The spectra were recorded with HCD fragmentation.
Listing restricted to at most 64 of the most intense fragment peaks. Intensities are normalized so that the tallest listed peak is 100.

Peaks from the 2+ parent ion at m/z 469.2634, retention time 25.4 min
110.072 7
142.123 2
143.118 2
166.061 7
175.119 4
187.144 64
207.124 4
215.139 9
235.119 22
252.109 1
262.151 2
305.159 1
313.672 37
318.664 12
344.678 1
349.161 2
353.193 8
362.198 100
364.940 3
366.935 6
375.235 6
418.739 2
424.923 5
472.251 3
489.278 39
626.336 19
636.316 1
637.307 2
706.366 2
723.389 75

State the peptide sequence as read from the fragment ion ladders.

The neutral mass of the precursor (m/z 469.2634, 2+) is 936.512 Da.

Beginning at water plus a proton (19.018), read the y ions from the C-terminus:
y1 175.119: +156.101 = R
y2 262.151: +87.032 = S
y3 375.235: +113.084 = L/I
y4 489.278: +114.043 = N
y5 626.336: +137.058 = H
y6 723.389: +97.053 = P
Delta (MH+ - last y): 214.13 = a gap that could be L/I + T

Together the steps give [214.13 Da]PHNLSR, with each open stretch written as its mass. L = Leu or Ile.

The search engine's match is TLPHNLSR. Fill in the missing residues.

TL weighs 214.132, for the gap of 214.13.
Whole peptide: calculated 936.514 Da, measured 936.512.

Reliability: 99%
What each peak is: 110.072: Imm-H; 175.119: y1; 187.144: a2; 207.124: internal PH-CO; 215.139: b2; 235.119: internal PH; 252.109: internal HN; 262.151: y2; 305.159: y5-NH3++; 313.672: y5++; 349.161: internal PHN; 353.193: y6-H2O++; 362.198: y6++; 375.235: y3; 418.739: y7++; 472.251: y4-NH3; 489.278: y4; 626.336: y5; 706.366: y6-NH3; 723.389: y6